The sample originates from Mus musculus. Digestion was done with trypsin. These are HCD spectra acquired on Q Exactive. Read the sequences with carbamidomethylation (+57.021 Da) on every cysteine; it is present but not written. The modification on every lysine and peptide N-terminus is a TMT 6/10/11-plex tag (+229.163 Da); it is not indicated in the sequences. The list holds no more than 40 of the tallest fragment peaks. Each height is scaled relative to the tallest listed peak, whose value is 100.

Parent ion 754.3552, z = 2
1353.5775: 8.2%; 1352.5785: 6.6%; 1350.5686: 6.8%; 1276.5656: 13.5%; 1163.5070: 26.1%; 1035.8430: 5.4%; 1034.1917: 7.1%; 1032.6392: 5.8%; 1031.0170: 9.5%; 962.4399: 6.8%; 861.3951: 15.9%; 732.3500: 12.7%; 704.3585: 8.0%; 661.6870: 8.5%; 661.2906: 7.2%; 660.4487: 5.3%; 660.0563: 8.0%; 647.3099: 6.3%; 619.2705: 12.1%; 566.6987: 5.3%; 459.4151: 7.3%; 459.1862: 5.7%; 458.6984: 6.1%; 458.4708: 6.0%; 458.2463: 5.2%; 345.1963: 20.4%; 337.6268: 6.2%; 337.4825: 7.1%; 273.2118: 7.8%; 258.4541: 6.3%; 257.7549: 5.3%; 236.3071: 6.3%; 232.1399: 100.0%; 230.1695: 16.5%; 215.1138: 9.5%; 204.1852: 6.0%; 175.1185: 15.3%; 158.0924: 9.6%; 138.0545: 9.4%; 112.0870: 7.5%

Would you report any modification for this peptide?
Yes, it carries deamidation on N11.

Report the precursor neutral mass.
In daltons, 1506.696, from (m/z − 1.00728) × 2.

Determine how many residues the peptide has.
The peptide has 13 residues.

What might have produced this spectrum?
DGCGLETAAGN[Deamidated]GR (firm, 99%)

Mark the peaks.
m/z 112.0870: immonium R-NH3
m/z 158.0924: y1-NH3
m/z 175.1185: y1
m/z 215.1138: y2-NH3
m/z 230.1695: cleaved tag
m/z 232.1399: y2
m/z 345.1963: b1
m/z 619.2705: b4
m/z 647.3099: y7
m/z 704.3585: a5
m/z 732.3500: b5
m/z 861.3951: b6
m/z 962.4399: b7
m/z 1163.5070: y12
m/z 1276.5656: b11

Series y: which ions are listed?
y1, y2, y7 and y12.

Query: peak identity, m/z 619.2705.
m/z 619.2705 is identified as b4, representing the first 4 residues (DGCG), charge 1+.